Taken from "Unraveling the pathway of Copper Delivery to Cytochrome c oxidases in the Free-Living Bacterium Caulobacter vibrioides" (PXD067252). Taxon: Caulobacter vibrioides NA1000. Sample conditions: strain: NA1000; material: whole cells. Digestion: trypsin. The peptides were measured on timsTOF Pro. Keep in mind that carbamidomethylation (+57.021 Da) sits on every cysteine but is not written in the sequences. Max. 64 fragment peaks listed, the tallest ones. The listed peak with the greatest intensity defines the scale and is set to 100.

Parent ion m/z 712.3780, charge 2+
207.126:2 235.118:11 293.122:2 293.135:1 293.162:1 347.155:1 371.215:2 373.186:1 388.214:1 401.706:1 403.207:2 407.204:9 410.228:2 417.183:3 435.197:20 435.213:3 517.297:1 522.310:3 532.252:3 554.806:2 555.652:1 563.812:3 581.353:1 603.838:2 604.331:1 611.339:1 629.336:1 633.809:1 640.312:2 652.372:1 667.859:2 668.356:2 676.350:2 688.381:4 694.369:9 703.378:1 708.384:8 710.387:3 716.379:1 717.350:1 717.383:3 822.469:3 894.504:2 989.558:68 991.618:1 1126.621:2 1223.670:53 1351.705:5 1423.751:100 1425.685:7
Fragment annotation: 708.384: y_5, 989.558: y_8, 1126.621: y_9, 563.812: y_9²⁺, 1223.670: y_10, 435.197: b_4, 532.252: b_5, 716.379: b_7, 667.859: y_11-H2O²⁺, 407.204: a_4, 688.381: a_7, 703.378: prec-H2O²⁺, 1423.751: prec, 207.126: internal-PH-CO, 235.118: internal-PH, 403.207: internal-PHPA, 668.356: y_11-H2O²⁺+i
Rank 1: AEPHPALWLAYR
Certainty: confident
Also possible: none
Formula: C68H98N18O16
Theoretical neutral mass: 1422.7408 Da
Matched intensity: 80%
Cleavages seen: 5 of 11
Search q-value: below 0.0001
Protein match: HemY domain membrane protein (CCNA_00073, A0A0H3C3P8)
Organism: Caulobacter vibrioides
Stretches of unproven order: A1-E2, A6-L7, W8-R12